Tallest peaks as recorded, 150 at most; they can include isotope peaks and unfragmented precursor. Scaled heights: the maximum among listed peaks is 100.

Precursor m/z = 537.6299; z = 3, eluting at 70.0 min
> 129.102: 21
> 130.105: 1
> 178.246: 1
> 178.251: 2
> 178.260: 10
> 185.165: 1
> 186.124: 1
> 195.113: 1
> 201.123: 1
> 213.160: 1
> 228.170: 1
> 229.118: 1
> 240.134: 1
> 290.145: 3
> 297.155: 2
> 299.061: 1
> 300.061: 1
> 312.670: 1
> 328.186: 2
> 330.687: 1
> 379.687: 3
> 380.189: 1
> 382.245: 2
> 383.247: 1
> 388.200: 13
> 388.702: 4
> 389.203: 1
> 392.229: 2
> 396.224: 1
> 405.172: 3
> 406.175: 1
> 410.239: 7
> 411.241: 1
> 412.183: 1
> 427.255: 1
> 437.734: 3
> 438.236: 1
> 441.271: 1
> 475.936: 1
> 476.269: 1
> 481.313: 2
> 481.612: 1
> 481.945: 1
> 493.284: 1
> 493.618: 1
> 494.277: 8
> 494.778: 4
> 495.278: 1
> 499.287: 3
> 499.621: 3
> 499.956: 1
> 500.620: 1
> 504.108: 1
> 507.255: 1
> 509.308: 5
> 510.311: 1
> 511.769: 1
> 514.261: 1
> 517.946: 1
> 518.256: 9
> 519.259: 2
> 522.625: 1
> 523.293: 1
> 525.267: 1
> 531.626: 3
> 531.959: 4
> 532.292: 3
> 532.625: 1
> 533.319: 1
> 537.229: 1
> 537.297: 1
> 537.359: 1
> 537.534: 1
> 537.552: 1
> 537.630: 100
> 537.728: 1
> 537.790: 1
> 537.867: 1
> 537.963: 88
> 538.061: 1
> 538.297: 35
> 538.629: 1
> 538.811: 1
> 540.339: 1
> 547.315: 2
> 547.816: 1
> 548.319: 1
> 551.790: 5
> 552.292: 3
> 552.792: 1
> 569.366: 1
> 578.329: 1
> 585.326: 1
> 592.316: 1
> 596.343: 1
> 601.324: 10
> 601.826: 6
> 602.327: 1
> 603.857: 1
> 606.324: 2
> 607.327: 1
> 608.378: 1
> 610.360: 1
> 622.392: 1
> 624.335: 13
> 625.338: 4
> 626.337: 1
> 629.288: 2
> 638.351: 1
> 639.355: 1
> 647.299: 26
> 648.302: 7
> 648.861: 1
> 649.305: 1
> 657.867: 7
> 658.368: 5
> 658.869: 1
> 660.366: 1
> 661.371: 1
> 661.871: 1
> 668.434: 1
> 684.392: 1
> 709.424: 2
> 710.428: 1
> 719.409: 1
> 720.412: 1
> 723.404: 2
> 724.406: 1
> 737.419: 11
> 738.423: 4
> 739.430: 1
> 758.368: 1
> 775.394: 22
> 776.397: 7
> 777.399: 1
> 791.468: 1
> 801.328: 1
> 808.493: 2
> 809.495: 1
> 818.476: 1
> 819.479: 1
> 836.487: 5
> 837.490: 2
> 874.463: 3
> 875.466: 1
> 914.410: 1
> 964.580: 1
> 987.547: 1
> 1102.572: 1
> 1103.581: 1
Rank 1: (-17.03)-QGKIVDLVKELDRD [99%]
Modifications: cyclisation to pyroglutamate on the N-terminus
Formula: C70H119N19O24
Cleavages seen: 12 of 13
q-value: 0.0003
From protein: Alpha-1-antitrypsin (SERPINA1, P01009)
Position in protein: 190-203
Species: Homo sapiens
Fragment assignments: precursor+++ (537.630); y5+ (647.299); y6+ (775.394); y6++ (388.200); b6+ (624.335); b7+ (737.419); y10++ (601.324); y4+ (518.256); y8++ (494.277); y6+ M+1 (776.397); y11++ (657.867); y5+ M+1 (648.302); b4+ (410.239); y10++ M+1 (601.826); b5+ (509.308); y9++ (551.790); y11++ M+1 (658.368); b8+ (836.487); precursor-NH3+++ (531.959); y6++ M+1 (388.702); b7+ M+1 (738.423); y8++ M+1 (494.778); b6+ M+1 (625.338); y2+ (290.145); precursor-H2O+++ (531.626); y7++ (437.734); y6-NH3++ (379.687); y7+ (874.463); y3+ (405.172); precursor-NH3+++ M+1 (532.292); y9++ M+1 (552.292); a4+ (382.245); b6-H2O+ (606.324); b3+ (297.155); a7+ (709.424); int IVD (328.186); b8+ M+1 (837.490); b10++ (547.315); y4+ M+1 (519.259); a8+ (808.493); b4-H2O+ (392.229); a5+ (481.313); y5-H2O+ (629.288); y11++ M+2 (658.869); y10++ M+2 (602.327); b7-H2O+ (719.409); int IV-CO (185.165); b10++ M+1 (547.816); b5+ M+1 (510.311); b12++ (661.371); y7++ M+1 (438.236); b4+ M+1 (411.241); y7+ M+1 (875.466); y5+ M+2 (649.305); y6+ M+2 (777.399); int VK (228.170); a7+ M+1 (710.428); b8-H2O+ (818.476); y8++ M+2 (495.278); y12+++ (481.612); a8+ M+1 (809.495); y6-NH3+ (758.368); y6-NH3++ M+1 (380.189); y9+ (1102.572); int VDLV (427.255); y12+++ M+1 (481.945); b7-H2O+ M+1 (720.412); int IVDL (441.271); a6+ (596.343); int IV (213.160); b6-H2O+ M+1 (607.327); y6++ M+2 (389.203); int GK (186.124); b12++ M+1 (661.871); y10-H2O++ (592.316); y9++ M+2 (552.792); b7+ M+2 (739.430); precursor-NH3+++ M+2 (532.625); a4+ M+1 (383.247); b6+ M+2 (626.337); int DL (229.118); y8+ (987.547); b8-H2O+ M+1 (819.479); b9+ (964.580); y3+ M+1 (406.175); int ELDR (514.261); y11-H2O++ (648.861); b6++ (312.670); y13+++ (500.620); y9+ M+1 (1103.581); int DL-CO (201.123); b11++ (603.857); b10++ M+2 (548.319)

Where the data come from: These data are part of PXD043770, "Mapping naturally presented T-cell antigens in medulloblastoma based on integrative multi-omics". The sample under study is from Homo sapiens. Protease: none. Recorded with HCD fragmentation (instrument: Orbitrap Fusion Lumos).